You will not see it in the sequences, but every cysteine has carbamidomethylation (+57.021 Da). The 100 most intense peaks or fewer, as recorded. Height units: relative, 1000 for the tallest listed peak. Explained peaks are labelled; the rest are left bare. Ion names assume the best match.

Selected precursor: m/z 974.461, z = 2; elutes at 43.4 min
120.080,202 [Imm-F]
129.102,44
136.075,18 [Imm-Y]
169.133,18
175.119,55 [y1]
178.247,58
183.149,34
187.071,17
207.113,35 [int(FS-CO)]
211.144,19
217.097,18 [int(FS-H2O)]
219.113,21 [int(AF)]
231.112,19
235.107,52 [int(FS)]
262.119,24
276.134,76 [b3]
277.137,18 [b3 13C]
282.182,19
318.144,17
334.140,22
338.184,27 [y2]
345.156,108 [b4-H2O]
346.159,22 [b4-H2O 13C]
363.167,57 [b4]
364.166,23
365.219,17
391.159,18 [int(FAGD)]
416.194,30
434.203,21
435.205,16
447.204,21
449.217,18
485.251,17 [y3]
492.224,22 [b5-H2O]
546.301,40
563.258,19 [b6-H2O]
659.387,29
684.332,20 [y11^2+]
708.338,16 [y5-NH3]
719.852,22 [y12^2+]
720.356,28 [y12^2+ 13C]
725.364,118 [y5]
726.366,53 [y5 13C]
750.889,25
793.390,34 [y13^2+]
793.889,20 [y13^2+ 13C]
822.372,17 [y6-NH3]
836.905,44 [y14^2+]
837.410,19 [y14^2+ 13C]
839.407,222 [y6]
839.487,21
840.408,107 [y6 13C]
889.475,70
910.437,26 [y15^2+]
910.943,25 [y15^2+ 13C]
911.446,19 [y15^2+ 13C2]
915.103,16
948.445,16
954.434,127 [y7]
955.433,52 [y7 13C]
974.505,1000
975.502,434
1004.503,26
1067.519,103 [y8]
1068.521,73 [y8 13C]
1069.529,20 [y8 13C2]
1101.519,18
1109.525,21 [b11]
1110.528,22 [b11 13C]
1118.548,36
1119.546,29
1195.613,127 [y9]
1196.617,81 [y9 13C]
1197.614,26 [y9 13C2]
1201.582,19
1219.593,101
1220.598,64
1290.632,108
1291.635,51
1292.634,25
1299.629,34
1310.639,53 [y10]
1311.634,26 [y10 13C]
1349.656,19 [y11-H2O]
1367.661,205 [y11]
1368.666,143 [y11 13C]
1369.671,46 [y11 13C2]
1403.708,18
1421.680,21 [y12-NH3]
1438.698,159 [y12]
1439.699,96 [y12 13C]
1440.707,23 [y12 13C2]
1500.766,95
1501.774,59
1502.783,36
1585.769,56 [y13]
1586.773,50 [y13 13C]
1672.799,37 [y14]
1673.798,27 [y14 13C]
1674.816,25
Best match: GAFSFAGDKIDNPE[Methyl]FYR
Certainty: very likely
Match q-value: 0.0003
Stretches of unproven order: G1-A2, P13-E14

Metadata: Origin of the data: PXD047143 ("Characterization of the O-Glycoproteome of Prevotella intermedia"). Sample organism: Prevotella intermedia ATCC 25611 = DSM 20706. Digestion enzyme: trypsin. Instrument = Orbitrap Fusion Lumos.